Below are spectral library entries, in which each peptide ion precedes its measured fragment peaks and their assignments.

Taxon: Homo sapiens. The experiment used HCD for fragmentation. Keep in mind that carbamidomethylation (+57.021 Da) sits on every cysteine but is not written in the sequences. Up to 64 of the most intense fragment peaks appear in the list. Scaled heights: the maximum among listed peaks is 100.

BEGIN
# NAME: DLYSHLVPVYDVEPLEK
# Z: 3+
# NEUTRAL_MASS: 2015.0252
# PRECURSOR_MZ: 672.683
|m/z|Height|ion|
|:---|:---|:---|
|147.113|12|y1|
|169.134|24|int. VP-CO|
|173.128|47||
|175.119|20||
|187.108|8|int. DV-CO|
|197.129|20|int. VP|
|199.072|7||
|201.123|43|a2|
|207.113|37||
|211.144|7|int. PL|
|215.103|8|int. DV|
|229.118|15|b2|
|235.108|9||
|243.134|10|int. LE|
|245.076|8||
|279.098|11|int. YD|
|283.144|9||
|316.150|18||
|338.182|32|int. SHL|
|340.185|16|int. EPL|
|375.235|8||
|400.717|8||
|436.235|10||
|463.241|12|b8^2|
|475.220|17|int. PVYD|
|486.293|73|y4|
|490.265|17||
|501.318|8||
|556.226|9||
|572.347|17||
|583.270|10||
|594.813|11|y10^2|
|595.321|13||
|597.323|14|y5-H2O|
|598.263|9|b5-H2O|
|603.345|10||
|615.336|19|y5|
|616.261|13||
|666.404|11||
|669.310|10||
|690.378|27||
|701.391|17||
|714.403|31|y6|
|729.355|52|b6|
|736.415|10||
|758.402|15||
|761.414|33||
|797.366|10||
|800.427|10|a7|
|828.425|85|b7|
|829.430|100|y7|
|872.442|12||
|873.433|17||
|876.544|12||
|882.488|16||
|883.490|19||
|889.472|29||
|972.486|9||
|992.493|56|y8|
|999.442|7||
|1024.547|22|b9|
|1091.575|8||
|1101.527|10||
|1188.605|15|y10|
END
Est. probability: 99%

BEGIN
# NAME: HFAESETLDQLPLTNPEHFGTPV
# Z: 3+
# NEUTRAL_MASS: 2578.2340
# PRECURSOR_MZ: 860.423
|m/z|Height|ion|
|:---|:---|:---|
|183.149|11|int. LP-CO|
|211.144|10|int. LP|
|215.139|100|y2|
|219.113|8|int. FA|
|229.119|7|int. LD|
|244.092|15|int. DQ|
|257.141|9|a2|
|267.115|7||
|285.135|26|b2|
|317.218|7||
|330.164|9|int. TLD|
|350.145|8||
|392.666|8|b7-H2O^2|
|449.209|13|b8-H2O^2|
|458.220|10|b8^2|
|484.327|13||
|485.217|11|b4|
|517.332|7||
|572.249|7|b5|
|636.301|9|b11^2|
|654.832|14|y12^2|
|657.332|8|y6|
|669.297|11|int. PEHFGT|
|701.287|19|b6|
|713.291|12||
|784.329|20|b7-H2O|
|788.458|11||
|789.401|7||
|802.337|23|b7|
|833.407|7||
|847.503|10||
|858.383|11||
|883.429|21|y8|
|897.407|11|b8-H2O|
|915.423|25|b8|
|936.456|9||
|941.411|11||
|961.446|9||
|962.462|7||
|973.536|19||
|997.476|11|y9|
|1010.569|20||
|1030.445|25|b9|
|1044.572|12||
|1047.487|7||
|1074.535|8||
|1076.509|17||
|1094.529|24||
|1098.527|12|y10|
|1140.507|8|b10-H2O|
|1145.572|10||
|1158.506|53|b10|
|1161.541|11||
|1173.578|7||
|1174.045|7|b21-H2O^2|
|1174.568|21||
|1175.051|7||
|1183.564|7||
|1211.602|7|y11|
|1243.589|7|a11|
|1271.591|46|b11|
|1290.635|11|y12-H2O|
|1291.663|9||
|1308.659|63|y12|
END
Est. probability: 99%

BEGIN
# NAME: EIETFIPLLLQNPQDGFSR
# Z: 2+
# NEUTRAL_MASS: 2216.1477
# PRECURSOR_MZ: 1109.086
|m/z|Height|ion|
|:---|:---|:---|
|166.377|1||
|175.119|2|y1|
|183.149|1|int. IP-CO|
|197.128|2||
|211.144|2|int. IP|
|213.087|5||
|215.139|5|a2|
|225.124|2|b2-H2O|
|228.134|1||
|233.165|1||
|243.134|5|b2|
|249.123|3|int. TF|
|262.152|2|y2|
|324.228|3|int. IPL|
|326.169|2||
|354.163|2|b3-H2O|
|356.214|1||
|360.156|6|int. ETF-H2O|
|372.175|6|b3|
|378.166|2|int. ETF|
|390.199|2||
|410.239|1||
|437.204|8||
|437.314|2|int. IPLL|
|455.214|10|b4-H2O|
|456.211|2||
|466.242|23|y4|
|473.235|9||
|489.198|2||
|491.251|5|int. IETF|
|507.208|1||
|565.365|2||
|574.287|2||
|581.268|2|y5|
|584.269|6||
|587.327|2||
|592.294|5|a5|
|602.282|25|b5-H2O|
|620.293|15|b5|
|710.401|1||
|715.368|6|b6-H2O|
|733.375|6|b6|
|742.894|7|y13^2|
|806.379|16|y7|
|920.425|9|y8|
|921.414|3||
|1048.474|11|y9|
|1096.507|2||
|1102.488|2||
|1111.007|3||
|1136.166|2||
|1161.559|16|y10|
|1274.649|8|y11|
|1467.740|4|y13-NH3|
|1484.785|100|y13|
|1597.853|9|y14|
|1598.891|11||
|1599.870|3||
|2210.075|2||
|2253.187|2||
END
Est. probability: 99%

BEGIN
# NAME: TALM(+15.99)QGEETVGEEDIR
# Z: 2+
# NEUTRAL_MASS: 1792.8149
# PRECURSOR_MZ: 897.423
|m/z|Height|ion|
|:---|:---|:---|
|101.072|7|Imm-Q|
|110.072|5||
|129.103|8||
|136.077|4||
|145.098|23|a2|
|165.070|13||
|169.135|3||
|173.093|36|b2|
|175.120|24|y1|
|180.103|25||
|187.073|3|int. GE|
|195.078|2||
|197.130|5||
|204.135|2||
|212.104|4||
|213.089|2||
|213.125|2||
|241.156|7||
|244.102|2||
|244.168|2||
|249.092|3||
|259.076|3||
|261.129|11|int. LM(+15.99)|
|268.168|8|b3-H2O|
|271.180|3|y2-NH3|
|276.103|15|int. M(+15.99)Q|
|278.155|4||
|286.178|34|b3|
|288.205|100|y2|
|298.105|3|int. GEE-H2O|
|315.131|2|int. QGE|
|316.115|3|int. GEE|
|325.190|6||
|330.132|2||
|332.166|2|int. ALM(+15.99)|
|333.125|3|int. M(+15.99)QG|
|360.161|6||
|369.215|2|b4-CH4SO|
|389.187|4|int. LM(+15.99)Q|
|403.233|8|y3|
|417.111|4||
|431.144|3|int. GEED|
|433.215|12|b4|
|434.175|2||
|444.174|2|int. QGEE|
|450.242|3||
|462.170|2|int. M(+15.99)QGE|
|497.276|3|b5-CH4SO|
|498.223|2||
|510.187|4||
|532.277|9|y4|
|543.267|2|b5-H2O|
|554.297|2|b6-CH4SO|
|661.321|4|y5|
|718.343|37|y6|
|817.412|16|y7|
|918.461|23|y8|
|1029.494|3|y9-H2O|
|1047.504|18|y9|
|1176.549|8|y10|
|1233.569|27|y11|
|1344.603|11|y12-NH3|
|1361.630|9|y12|
|1444.669|3|y13-CH4SO|
END
Est. probability: 99%

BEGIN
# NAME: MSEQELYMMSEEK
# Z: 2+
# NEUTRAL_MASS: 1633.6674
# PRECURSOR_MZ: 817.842
|m/z|Height|ion|
|:---|:---|:---|
|129.066|4||
|129.103|9|y1-H2O|
|130.087|6|y1-NH3|
|136.076|10|Imm-Y|
|146.063|11||
|147.113|13|y1|
|189.087|5|int. SE-CO|
|191.084|17|a2|
|199.071|5|int. SE-H2O|
|201.069|27|b2-H2O|
|215.140|18|int. EL-CO|
|217.082|21|int. SE|
|219.080|25|b2|
|230.113|4|int. EQ-CO|
|240.098|21|int. EQ-H2O|
|241.081|4||
|243.133|12|int. EL|
|245.077|5||
|247.074|4||
|258.108|25|int. EQ|
|258.145|11|y2-H2O|
|276.155|21|y2|
|307.144|10||
|330.111|28|b3-H2O|
|345.140|17|int. SEQ|
|348.121|13|b3|
|356.164|4||
|365.150|12||
|369.140|21|y6-NH3^2|
|371.189|4|int. QEL|
|387.190|5|y3-H2O|
|405.195|6|y3|
|456.173|4||
|474.183|11|int. SEQE|
|476.181|13|b4|
|477.164|4|int. MSEE|
|482.223|9||
|492.230|46|y4|
|517.232|5||
|564.241|5||
|605.228|12|b5|
|620.297|4||
|623.268|48|y5|
|635.280|11|y10-H2O^2|
|677.329|10||
|700.294|4|b6-H2O|
|754.308|71|y6|
|756.304|9||
|891.420|6||
|917.372|100|y7|
|1012.414|5|b8|
|1020.466|6||
|1030.458|49|y8|
|1032.455|5||
|1149.509|5||
|1159.496|51|y9|
|1161.508|6||
|1264.534|13||
|1270.538|12|y10-NH3|
|1287.558|21|y10|
|1395.578|14||
|1416.597|10|y11|
|1503.640|14|y12|
|1574.924|4||
END
Est. probability: 99%